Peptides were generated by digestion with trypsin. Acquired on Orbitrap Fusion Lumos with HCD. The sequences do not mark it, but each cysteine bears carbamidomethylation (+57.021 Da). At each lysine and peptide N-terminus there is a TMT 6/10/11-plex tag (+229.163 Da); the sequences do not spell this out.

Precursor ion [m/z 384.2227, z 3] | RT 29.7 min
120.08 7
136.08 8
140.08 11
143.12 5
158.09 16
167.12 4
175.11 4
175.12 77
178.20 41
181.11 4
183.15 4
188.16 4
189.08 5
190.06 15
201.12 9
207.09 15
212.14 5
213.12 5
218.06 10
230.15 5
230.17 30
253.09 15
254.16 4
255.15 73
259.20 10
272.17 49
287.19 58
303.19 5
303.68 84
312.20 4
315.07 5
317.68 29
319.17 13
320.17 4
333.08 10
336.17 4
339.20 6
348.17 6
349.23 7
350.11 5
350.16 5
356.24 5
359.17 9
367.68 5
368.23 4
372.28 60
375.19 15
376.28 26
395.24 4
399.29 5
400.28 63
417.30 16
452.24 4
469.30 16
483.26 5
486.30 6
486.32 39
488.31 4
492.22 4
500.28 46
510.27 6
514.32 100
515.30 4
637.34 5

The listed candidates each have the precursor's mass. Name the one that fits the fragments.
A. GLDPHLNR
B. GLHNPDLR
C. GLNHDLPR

The answer is C. Per candidate, the matched b and y ions number 4 for A, 4 for B and 8 for C.

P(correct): 99%
Peak identities:
  175.12 y1
  272.17 y2
  500.28 y4
  637.34 y5
  319.17 y5^2
  287.19 b1
  400.28 b2
  514.32 b3
  158.09 y1-NH3
  254.16 y2-H2O
  255.15 y2-NH3
  368.23 y3-NH3
  483.26 y4-NH3
  367.68 y6-NH3^2
  317.68 b4-NH3^2
  375.19 b5-NH3^2
  259.20 a1
  372.28 a2
  486.32 a3
  253.09 int. HD
  230.17 cleaved tag